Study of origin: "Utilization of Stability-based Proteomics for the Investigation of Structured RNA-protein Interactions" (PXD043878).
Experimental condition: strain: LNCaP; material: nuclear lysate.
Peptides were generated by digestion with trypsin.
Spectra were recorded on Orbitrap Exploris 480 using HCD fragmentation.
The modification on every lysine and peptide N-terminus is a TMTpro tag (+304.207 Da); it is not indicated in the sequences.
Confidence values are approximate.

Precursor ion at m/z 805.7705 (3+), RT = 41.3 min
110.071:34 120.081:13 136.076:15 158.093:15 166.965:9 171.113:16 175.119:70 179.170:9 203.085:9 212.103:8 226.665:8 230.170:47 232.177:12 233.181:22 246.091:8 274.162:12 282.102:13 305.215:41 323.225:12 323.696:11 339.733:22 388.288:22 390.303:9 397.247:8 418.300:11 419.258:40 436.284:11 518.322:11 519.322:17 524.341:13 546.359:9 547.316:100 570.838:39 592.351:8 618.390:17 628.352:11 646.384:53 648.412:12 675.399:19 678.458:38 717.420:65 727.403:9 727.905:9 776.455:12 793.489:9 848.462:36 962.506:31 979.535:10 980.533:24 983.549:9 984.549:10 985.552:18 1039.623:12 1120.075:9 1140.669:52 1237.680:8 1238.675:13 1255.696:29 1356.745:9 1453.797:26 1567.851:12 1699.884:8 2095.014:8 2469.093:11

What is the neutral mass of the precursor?
The value is 2414.290 Da, the product of (m/z − 1.00728) and 3.

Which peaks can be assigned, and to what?
175.119  y1
678.458  y3
339.733  y3++
793.489  y4
397.247  y4++
1039.623  y6
1140.669  y7
570.838  y7++
1255.696  y8
628.352  y8++
1356.745  y9
1453.797  y10
727.403  y10++
1567.851  y11
419.258  b1
547.316  b2
646.384  b3
717.420  b4
848.462  b5
962.506  b6
158.093  y1-NH3
776.455  y4-NH3
1237.680  y8-H2O
1238.675  y8-NH3
519.322  a2
618.390  a3
171.113  int(VA)
203.085  int(AM)
212.103  int(NP)
246.091  int(MN)
120.081  immonium F
305.215  tag ion
727.905  y10++ isotope

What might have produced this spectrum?
  NQVAMNPTN(+0.98)TVFDAKR (secure)

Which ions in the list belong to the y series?
y1, y3, y4, y6, y7, y8, y9, y10 and y11.

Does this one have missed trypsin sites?
Missed sites: 1, after K15.

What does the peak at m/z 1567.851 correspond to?
At m/z 1567.851: y11, corresponding to the last 11 residues (NPTNTVFDAKR), charge 1+.